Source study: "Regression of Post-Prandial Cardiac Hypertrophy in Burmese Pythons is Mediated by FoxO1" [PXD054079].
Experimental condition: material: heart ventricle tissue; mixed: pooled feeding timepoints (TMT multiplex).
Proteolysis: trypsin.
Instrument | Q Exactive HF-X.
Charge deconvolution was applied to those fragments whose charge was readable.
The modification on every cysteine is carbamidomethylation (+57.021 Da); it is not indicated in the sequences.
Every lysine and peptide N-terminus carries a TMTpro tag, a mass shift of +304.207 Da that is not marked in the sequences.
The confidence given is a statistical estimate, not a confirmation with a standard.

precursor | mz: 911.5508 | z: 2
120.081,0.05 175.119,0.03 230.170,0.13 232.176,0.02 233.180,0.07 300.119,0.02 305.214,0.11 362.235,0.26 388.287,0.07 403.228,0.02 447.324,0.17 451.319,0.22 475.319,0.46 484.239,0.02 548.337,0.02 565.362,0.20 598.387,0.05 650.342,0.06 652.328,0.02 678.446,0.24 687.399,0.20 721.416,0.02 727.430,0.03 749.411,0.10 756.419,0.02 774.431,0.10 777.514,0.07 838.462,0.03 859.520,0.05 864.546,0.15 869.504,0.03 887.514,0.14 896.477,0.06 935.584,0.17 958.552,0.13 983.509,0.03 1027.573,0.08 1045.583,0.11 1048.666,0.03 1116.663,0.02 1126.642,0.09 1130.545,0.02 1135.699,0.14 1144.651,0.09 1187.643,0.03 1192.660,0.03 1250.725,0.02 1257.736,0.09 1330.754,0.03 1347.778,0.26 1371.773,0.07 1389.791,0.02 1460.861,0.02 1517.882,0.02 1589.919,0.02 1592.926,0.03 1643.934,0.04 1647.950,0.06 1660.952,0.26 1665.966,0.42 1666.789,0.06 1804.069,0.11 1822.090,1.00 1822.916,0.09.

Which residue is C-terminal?
It is lysine (K).

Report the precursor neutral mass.
The calculation (m/z − 1.00728) × 2 returns 1821.087 Da.

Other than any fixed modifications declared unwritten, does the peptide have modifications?
No, none.

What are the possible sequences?
* GLPDSIASVLNK - 0.99

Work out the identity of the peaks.
y1: 451.319
y2: 565.362
y3: 678.446
y4: 777.514
y5: 864.546
y6: 935.584
y7: 1048.666
y8: 1135.699
y9: 1250.725
y10: 1347.778
y11: 1460.861
b1: 362.235
b2: 475.319
b4: 687.399
b5: 774.431
b6: 887.514
b7: 958.552
b8: 1045.583
b9: 1144.651
b10: 1257.736
b11: 1371.773
y2-NH3: 548.337
y10-NH3: 1330.754
b5-H2O: 756.419
b6-H2O: 869.504
b8-H2O: 1027.573
b9-H2O: 1126.642
a2: 447.324
a6: 859.520
a9: 1116.663
prec: 1822.090
PDS internal: 300.119
PDSIA internal: 484.239
tag ion: 305.214

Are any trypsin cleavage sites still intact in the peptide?
No site was missed.

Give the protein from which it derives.
UTP--glucose-1-phosphate uridylyltransferase (UGP2, A0A9F5J0M0), residues 124 to 135.

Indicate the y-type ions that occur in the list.
y1, y2, y3, y4, y5, y6, y7, y8, y9, y10 and y11.